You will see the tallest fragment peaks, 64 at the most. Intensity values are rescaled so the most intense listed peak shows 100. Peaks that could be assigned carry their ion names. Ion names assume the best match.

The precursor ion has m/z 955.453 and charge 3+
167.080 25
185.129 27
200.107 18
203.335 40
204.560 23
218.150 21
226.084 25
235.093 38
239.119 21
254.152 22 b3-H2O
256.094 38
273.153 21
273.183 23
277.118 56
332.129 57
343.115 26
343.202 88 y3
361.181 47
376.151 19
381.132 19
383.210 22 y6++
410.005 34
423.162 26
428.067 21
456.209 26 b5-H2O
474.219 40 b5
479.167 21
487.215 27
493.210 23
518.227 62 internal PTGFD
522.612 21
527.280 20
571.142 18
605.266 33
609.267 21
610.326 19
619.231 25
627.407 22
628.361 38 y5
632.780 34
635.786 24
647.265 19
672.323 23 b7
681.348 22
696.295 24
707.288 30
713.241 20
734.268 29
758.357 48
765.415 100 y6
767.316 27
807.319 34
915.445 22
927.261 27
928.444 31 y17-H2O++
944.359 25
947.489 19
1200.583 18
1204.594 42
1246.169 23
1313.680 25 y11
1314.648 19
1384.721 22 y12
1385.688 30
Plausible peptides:
1) TGLDSPTGFDSSDVTANSFTVHWVAPR [fairly high, 90%]
Mods: none; Formula: C126H186N34O43; Calculated monoisotopic mass: 2863.3413 Da; Bonds covered: 7 of 26; Protein match: Fibronectin (Fn1, P04937); Protein positions: 1446-1472; Species: Rattus norvegicus; Observed mass: 2863.337 Da; Stretches of unproven order: T1-S5, P6-T7, G8-T15, N17-V21, W23-V24, A25-R27

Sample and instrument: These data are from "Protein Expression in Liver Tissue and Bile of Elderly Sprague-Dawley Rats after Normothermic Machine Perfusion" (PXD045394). The biological source of the sample is Rattus norvegicus. Sample details: strain: Sprague-Dawley; material: liver tissue. Digest: trypsin. The mass spectrometer used for acquisition was impact II.